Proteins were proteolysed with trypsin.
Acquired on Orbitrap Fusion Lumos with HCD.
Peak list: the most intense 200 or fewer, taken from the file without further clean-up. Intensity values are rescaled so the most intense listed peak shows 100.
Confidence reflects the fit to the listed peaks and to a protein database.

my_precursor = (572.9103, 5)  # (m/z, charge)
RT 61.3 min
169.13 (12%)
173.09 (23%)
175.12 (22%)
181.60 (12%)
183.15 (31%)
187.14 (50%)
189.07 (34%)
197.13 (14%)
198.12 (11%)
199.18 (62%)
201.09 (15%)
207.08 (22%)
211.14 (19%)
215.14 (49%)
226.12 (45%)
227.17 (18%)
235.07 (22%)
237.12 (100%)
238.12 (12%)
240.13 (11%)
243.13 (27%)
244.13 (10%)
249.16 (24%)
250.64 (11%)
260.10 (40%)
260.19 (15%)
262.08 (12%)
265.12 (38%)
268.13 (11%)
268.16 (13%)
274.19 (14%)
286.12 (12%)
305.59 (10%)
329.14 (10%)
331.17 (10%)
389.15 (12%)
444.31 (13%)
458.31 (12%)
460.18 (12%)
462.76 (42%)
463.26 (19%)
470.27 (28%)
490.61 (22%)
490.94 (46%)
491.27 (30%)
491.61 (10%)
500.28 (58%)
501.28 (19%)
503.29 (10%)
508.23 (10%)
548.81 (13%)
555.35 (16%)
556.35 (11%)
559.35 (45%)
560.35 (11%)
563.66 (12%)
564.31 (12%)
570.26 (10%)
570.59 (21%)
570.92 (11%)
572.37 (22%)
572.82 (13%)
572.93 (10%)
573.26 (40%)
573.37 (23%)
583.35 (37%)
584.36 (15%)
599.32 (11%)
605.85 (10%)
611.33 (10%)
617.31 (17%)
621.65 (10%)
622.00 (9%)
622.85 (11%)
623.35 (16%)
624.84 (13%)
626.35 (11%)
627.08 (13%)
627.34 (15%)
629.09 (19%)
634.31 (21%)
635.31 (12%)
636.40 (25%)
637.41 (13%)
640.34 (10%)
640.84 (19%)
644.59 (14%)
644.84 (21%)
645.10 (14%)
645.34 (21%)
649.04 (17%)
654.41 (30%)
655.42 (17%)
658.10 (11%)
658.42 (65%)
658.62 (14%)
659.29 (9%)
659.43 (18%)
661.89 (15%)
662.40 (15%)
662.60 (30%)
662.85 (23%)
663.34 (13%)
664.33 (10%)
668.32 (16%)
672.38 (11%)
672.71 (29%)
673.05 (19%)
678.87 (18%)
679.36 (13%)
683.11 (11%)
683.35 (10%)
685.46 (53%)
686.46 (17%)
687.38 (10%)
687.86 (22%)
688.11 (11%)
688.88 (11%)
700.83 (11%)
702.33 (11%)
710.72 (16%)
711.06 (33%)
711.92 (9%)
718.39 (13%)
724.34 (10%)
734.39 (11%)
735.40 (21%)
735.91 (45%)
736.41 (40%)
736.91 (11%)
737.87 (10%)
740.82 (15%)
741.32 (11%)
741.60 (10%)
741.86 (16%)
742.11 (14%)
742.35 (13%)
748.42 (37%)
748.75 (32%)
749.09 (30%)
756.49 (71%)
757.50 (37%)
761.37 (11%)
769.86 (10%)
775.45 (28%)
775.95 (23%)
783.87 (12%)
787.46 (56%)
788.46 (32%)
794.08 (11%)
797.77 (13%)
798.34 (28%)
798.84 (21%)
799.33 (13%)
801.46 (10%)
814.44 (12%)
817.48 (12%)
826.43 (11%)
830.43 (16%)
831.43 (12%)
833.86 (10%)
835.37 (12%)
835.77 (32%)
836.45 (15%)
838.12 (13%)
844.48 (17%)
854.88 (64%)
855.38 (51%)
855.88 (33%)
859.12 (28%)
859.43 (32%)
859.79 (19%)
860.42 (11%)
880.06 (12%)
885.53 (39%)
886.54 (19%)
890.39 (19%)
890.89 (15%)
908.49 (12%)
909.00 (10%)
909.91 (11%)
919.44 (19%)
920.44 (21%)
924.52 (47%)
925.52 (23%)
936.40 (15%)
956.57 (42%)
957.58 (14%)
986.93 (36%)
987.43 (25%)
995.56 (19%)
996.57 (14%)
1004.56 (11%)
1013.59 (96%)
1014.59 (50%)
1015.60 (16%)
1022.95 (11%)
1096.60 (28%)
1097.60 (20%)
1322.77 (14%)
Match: LTAANM[Oxidation]LDAKEHGAVILTAHEVTGLIR
Assignment confidence: secure
Calculated mass: 2859.5277 Da
Mass error: -4.4 ppm
Intensity explained: 23%
Observed mass: 2859.515 Da
Fragment annotation: 175.12 -> y1 | 187.14 -> a2 | 197.13 -> b2-H2O | 215.14 -> b2 | 226.12 -> int. TAA-H2O | 244.13 -> int. TAA | 268.16 -> b3-H2O | 458.31 -> y4 | 462.76 -> y8++ | 463.26 -> y8++ M+1 | 548.81 -> y10++ | 559.35 -> y5 | 560.35 -> y5 M+1 | 658.42 -> y6 | 659.43 -> y6 M+1 | 661.89 -> y12++ | 662.40 -> y12++ M+1 | 672.38 -> y19+++ | 710.72 -> y20+++ | 711.06 -> y20+++ M+1 | 748.42 -> y21+++ | 748.75 -> y21+++ M+1 | 749.09 -> y21+++ M+2 | 761.37 -> b15-NH3++ | 775.45 -> y15++ | 775.95 -> y15++ M+1 | 787.46 -> y7 | 788.46 -> y7 M+1 | 859.12 -> y24+++ | 908.49 -> y17++ | 909.00 -> y17++ M+1 | 924.52 -> y8 | 925.52 -> y8 M+1 | 995.56 -> y9 | 996.57 -> y9 M+1 | 1096.60 -> y10 | 1097.60 -> y10 M+1 | 1322.77 -> y12